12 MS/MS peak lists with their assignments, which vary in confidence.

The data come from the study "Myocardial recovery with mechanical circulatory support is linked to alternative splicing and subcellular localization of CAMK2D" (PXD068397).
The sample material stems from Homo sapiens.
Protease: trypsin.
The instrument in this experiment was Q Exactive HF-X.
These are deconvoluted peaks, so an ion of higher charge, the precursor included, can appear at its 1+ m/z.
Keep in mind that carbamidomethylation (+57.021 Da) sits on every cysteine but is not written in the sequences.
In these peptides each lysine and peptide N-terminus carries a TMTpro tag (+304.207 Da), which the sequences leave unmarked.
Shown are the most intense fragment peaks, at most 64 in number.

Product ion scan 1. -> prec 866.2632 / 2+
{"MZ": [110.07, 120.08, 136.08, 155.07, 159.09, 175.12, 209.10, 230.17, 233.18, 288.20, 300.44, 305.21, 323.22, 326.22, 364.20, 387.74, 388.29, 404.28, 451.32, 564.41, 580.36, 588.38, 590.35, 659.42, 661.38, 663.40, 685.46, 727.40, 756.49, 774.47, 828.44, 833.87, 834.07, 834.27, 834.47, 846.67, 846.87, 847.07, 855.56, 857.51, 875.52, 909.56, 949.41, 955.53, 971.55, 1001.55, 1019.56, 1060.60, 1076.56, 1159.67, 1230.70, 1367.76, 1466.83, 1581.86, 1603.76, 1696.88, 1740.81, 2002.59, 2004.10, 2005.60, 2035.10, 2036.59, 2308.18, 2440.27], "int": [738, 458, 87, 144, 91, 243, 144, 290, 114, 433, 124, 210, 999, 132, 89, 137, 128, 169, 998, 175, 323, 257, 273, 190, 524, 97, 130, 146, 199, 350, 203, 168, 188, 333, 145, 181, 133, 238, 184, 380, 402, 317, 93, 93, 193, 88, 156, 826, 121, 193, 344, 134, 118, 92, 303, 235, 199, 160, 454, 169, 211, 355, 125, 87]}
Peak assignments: none
First choice: no peptide assigned
Neutral mass: 1730.512 Da

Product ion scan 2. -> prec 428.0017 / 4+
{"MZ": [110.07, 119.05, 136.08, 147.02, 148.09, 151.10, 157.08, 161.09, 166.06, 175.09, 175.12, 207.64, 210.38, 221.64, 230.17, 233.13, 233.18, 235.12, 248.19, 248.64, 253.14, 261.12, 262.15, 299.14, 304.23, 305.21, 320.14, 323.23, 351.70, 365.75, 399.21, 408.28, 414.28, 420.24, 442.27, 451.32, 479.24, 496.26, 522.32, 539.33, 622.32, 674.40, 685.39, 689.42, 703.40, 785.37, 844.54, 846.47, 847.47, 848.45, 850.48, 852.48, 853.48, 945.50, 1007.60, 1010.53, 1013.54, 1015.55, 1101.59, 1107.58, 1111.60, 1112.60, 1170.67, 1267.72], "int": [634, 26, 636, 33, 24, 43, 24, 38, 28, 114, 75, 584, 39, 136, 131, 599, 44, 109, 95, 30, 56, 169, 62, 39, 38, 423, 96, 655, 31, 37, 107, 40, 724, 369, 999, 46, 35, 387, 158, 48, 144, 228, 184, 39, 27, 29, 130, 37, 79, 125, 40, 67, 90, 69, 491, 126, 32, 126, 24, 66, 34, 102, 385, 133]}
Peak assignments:
- y1, 175.12
- y2, 262.15
- y8, 1170.67
- y9, 1267.72
- b1, 442.27
- b1 2+, 221.64
- b2, 539.33
- a1, 414.28
- immonium H, 110.07
- cleaved tag, 305.21
First choice: HPQPKGHGSR
Probability correct: 25%
Next best: another sequence or form (75%)
Neutral mass: 1707.978 Da

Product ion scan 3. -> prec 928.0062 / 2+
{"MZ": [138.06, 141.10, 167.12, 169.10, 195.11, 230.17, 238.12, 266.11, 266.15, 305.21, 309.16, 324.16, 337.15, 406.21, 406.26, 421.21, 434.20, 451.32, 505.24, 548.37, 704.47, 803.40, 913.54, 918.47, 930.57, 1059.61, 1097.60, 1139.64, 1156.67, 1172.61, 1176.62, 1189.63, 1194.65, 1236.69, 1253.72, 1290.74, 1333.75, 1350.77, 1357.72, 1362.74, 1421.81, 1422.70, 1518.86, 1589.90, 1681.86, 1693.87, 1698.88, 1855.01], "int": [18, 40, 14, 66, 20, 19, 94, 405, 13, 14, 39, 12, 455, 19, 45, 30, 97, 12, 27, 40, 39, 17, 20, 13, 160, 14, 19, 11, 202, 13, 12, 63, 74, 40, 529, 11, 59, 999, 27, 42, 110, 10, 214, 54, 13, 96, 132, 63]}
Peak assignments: none
First choice: not identified
Neutral mass: 1853.998 Da

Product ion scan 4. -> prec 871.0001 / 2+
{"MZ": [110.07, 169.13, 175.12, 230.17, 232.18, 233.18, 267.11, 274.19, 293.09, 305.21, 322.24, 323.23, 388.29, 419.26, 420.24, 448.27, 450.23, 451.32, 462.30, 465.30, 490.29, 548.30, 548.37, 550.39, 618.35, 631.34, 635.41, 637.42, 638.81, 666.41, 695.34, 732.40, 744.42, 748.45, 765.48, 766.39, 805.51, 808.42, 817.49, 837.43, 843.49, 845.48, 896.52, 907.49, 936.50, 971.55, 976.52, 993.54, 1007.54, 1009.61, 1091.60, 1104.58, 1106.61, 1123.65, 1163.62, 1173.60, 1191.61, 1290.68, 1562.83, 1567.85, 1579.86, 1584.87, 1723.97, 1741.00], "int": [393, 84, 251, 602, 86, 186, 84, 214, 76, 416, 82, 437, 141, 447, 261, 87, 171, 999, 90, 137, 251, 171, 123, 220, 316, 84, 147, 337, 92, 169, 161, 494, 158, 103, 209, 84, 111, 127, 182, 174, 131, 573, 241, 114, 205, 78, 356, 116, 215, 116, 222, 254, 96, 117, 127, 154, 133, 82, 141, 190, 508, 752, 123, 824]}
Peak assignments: none
First choice: no confident match
Neutral mass: 1739.986 Da

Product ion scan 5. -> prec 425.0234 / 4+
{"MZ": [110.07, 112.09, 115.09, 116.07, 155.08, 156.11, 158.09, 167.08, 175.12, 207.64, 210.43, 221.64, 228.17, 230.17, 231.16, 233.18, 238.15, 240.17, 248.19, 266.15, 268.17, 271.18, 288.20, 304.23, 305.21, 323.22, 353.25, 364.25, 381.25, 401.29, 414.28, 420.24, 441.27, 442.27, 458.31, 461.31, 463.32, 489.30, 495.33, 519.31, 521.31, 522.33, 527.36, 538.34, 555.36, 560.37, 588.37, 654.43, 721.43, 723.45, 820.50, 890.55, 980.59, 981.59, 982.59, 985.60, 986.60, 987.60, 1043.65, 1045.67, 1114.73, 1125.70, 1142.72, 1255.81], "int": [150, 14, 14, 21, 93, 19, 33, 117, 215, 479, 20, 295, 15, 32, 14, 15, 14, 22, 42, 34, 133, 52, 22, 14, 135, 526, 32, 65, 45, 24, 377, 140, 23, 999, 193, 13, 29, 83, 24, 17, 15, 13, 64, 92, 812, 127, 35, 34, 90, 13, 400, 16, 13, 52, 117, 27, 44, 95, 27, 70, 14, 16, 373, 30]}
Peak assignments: none
First choice: none found
Neutral mass: 1696.064 Da

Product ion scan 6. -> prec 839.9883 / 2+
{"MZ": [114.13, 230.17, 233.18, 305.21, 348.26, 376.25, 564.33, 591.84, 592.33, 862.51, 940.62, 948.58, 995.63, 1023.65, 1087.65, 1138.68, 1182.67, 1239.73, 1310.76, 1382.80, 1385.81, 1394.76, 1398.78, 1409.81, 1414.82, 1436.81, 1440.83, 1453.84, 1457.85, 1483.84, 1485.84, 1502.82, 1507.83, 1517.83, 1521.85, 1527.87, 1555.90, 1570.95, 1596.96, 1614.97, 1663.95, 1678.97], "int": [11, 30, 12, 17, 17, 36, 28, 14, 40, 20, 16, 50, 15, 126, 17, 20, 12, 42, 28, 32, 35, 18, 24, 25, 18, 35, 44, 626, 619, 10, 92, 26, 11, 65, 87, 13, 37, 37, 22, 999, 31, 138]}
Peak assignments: none
First choice: unassigned
Neutral mass: 1677.962 Da

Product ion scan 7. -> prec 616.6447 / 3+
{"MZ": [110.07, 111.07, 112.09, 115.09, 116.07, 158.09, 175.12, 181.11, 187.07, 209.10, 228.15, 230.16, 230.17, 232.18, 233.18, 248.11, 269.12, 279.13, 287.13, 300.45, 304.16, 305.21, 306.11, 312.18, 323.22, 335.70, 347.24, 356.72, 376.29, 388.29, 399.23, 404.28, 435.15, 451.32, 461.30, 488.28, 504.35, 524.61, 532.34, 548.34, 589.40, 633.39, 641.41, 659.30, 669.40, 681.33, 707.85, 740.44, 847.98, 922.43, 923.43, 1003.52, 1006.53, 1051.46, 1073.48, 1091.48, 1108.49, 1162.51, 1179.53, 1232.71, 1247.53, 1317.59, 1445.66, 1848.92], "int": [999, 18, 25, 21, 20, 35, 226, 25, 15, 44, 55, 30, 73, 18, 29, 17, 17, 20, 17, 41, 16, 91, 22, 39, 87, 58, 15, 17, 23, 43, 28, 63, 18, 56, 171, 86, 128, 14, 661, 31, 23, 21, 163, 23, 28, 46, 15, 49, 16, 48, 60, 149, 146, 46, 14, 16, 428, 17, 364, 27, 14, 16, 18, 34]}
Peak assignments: none
First choice: no reliable match
Neutral mass: 1846.912 Da

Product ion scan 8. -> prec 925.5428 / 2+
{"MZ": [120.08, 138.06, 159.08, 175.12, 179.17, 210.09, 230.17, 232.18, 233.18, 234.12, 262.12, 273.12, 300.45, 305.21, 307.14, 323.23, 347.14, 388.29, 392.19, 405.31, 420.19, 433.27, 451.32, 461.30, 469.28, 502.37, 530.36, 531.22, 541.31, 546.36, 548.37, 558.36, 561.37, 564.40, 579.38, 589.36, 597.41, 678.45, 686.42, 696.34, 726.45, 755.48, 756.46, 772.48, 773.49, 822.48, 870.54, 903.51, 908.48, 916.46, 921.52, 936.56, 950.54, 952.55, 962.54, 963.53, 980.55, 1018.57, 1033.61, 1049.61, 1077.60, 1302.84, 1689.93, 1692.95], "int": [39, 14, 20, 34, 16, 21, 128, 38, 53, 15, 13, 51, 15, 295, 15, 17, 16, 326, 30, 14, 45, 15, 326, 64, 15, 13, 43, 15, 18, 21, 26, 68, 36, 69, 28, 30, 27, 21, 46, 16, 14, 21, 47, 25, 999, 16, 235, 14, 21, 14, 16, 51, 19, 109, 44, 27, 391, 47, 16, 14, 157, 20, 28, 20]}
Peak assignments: none
First choice: no confident match
Neutral mass: 1849.071 Da

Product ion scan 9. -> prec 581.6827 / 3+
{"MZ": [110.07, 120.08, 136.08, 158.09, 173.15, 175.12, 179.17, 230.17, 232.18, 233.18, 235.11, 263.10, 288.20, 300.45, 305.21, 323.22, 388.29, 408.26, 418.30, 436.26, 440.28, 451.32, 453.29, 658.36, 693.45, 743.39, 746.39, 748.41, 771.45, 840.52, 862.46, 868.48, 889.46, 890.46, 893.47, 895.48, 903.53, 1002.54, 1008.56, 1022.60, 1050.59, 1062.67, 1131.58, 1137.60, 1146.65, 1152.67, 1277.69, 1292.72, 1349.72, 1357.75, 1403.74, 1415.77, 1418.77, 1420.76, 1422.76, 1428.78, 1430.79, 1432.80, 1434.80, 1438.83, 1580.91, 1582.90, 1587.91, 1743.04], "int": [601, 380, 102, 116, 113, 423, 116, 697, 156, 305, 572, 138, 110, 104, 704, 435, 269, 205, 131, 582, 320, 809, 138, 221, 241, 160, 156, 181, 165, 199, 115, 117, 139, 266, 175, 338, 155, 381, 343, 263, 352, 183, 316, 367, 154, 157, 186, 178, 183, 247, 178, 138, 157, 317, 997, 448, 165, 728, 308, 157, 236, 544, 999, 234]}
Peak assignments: none
First choice: unidentified
Neutral mass: 1742.026 Da

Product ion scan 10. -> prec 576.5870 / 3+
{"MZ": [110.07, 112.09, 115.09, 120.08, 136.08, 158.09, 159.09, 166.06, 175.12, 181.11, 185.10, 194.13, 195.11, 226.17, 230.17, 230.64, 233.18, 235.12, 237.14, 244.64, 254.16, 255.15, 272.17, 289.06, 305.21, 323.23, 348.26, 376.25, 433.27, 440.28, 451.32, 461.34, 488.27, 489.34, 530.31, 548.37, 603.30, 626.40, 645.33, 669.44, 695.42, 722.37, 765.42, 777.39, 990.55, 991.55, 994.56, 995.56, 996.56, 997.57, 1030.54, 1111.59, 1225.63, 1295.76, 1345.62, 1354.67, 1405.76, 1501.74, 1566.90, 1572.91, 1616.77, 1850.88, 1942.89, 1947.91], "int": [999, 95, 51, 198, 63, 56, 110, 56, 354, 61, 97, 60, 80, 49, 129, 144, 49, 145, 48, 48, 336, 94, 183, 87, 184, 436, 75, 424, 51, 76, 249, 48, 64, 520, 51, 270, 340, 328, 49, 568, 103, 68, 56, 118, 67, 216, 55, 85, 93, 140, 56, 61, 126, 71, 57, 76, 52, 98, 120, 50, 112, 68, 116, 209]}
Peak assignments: none
First choice: not identified
Neutral mass: 1726.739 Da

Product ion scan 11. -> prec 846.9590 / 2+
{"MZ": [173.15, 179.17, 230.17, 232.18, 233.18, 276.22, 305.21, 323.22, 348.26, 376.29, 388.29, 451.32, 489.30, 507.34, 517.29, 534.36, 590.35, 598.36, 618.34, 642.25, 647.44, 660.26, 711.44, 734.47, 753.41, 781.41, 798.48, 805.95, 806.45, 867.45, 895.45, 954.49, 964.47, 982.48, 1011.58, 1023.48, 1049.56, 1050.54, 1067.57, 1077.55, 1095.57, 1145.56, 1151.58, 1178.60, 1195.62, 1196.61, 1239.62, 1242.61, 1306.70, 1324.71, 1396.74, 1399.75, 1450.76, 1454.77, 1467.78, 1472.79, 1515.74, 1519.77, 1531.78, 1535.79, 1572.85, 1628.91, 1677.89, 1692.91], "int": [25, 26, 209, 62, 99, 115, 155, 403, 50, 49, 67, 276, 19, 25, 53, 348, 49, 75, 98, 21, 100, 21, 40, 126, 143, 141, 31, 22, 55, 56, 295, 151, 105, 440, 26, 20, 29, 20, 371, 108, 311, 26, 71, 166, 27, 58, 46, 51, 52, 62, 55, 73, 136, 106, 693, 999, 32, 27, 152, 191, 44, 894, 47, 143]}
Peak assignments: none
First choice: unassigned
Neutral mass: 1691.903 Da

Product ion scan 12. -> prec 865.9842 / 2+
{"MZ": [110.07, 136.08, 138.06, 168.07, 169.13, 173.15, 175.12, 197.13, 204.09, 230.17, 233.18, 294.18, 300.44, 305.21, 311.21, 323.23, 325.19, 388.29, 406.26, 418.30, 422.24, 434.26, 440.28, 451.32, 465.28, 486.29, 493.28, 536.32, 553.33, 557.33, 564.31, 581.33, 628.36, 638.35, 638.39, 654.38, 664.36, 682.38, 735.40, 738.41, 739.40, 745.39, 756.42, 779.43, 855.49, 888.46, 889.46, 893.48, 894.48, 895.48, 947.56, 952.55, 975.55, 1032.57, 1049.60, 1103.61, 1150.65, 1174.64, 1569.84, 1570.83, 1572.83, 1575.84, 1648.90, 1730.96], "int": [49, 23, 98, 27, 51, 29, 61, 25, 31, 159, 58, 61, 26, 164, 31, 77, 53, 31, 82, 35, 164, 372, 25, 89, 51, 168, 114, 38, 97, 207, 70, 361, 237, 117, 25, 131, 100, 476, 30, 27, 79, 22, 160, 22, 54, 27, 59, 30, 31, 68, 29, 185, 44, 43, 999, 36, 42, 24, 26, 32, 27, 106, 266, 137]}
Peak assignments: none
First choice: no peptide assigned
Neutral mass: 1729.954 Da